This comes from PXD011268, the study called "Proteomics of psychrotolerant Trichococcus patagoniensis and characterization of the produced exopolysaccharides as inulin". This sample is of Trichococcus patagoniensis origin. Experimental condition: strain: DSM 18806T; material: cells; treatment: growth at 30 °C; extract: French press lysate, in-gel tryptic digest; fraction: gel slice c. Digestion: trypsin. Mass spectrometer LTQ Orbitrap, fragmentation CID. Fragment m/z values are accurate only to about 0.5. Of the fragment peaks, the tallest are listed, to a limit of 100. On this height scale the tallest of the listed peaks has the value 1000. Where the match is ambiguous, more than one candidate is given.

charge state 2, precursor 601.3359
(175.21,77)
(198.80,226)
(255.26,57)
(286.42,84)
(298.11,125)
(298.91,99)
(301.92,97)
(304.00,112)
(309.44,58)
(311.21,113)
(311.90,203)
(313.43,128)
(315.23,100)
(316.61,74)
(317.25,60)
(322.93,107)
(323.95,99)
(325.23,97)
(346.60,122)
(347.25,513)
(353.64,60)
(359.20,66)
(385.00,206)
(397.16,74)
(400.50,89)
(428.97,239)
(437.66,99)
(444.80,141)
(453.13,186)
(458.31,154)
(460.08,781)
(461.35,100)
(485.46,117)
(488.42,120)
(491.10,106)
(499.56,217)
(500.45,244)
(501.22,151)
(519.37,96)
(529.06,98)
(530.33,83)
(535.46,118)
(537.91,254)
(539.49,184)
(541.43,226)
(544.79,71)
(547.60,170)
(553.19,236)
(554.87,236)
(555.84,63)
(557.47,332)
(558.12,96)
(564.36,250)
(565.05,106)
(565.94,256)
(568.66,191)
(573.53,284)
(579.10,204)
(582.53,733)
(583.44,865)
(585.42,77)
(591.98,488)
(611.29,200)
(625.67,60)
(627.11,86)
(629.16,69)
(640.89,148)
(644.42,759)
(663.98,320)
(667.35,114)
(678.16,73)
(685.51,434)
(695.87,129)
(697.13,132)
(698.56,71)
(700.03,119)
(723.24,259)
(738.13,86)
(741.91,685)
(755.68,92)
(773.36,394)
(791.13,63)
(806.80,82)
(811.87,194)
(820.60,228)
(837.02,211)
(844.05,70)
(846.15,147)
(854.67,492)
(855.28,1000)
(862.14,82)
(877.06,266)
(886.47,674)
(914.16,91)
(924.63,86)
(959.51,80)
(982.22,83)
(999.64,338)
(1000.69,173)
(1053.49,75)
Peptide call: MAILEAILN[Deamidated]GR, 0.85; another sequence or form, 0.15
Modifications: deamidation on N9 | Monoisotopic mass: 1200.6536 Da | Bonds covered: 7 of 10 | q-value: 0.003 | Protein: Aspartate carbamoyltransferase (pyrB, A0A2T5IL26) | Location: 299-309 | Species: Trichococcus patagoniensis | Neutral mass: 1200.657 Da
Peak assignments: 855.28 is b8, 460.08 is y4, 644.42 is y6, 886.47 is y8, 347.25 is y3, 591.98 is p-H2O²⁺, 773.36 is y7, 999.64 is y9, 500.45 is y9²⁺, 611.29 is b6-H2O, 1000.69 is y9 isotope, 298.11 is b3-H2O, 558.12 is b5, 1053.49 is y10-NH3, 629.16 is b6